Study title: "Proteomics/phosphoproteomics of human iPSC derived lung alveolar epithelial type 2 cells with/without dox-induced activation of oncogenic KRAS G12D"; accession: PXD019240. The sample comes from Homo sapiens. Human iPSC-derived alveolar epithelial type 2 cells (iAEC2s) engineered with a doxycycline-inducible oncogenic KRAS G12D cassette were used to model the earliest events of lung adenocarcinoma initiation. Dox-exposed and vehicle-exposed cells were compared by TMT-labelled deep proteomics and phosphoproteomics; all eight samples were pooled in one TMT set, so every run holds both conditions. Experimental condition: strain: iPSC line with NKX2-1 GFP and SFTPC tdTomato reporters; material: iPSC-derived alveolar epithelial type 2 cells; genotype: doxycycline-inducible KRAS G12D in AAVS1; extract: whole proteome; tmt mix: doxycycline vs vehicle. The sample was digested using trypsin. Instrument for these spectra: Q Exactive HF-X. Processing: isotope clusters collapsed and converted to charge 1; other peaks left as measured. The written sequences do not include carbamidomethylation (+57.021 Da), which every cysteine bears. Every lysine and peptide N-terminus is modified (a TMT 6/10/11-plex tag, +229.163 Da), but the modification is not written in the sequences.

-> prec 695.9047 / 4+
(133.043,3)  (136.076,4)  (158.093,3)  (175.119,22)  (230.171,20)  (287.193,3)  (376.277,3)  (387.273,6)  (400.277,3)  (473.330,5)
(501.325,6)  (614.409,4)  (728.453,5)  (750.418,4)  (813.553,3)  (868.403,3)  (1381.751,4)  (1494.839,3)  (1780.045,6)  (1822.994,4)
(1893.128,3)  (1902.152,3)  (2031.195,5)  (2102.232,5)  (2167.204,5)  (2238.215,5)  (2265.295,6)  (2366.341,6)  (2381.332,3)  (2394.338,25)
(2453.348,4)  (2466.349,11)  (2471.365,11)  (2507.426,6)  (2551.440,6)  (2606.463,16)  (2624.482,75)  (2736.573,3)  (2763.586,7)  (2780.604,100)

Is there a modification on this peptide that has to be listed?
Nope.

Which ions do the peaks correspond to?
immonium C(cam) = 133.043; immonium Y = 136.076; y1-NH3 = 158.093; y1 = 175.119; whole tag = 230.171; b1 = 287.193; y3 = 387.273; b2 = 400.277; a3 = 473.330; b3 = 501.325; b4 = 614.409; b5 = 728.453; y6 = 750.418; y11 = 1780.045; y12 = 1893.128; b11 = 1902.152; b12 = 2031.195; b13 = 2102.232; y14 = 2167.204; b14 = 2265.295; a15 = 2366.341; y16 = 2381.332; b15 = 2394.338; b16 = 2507.426; precursor = 2780.604

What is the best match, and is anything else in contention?
1) GLTLNCLGKKEEAYELVR	0.99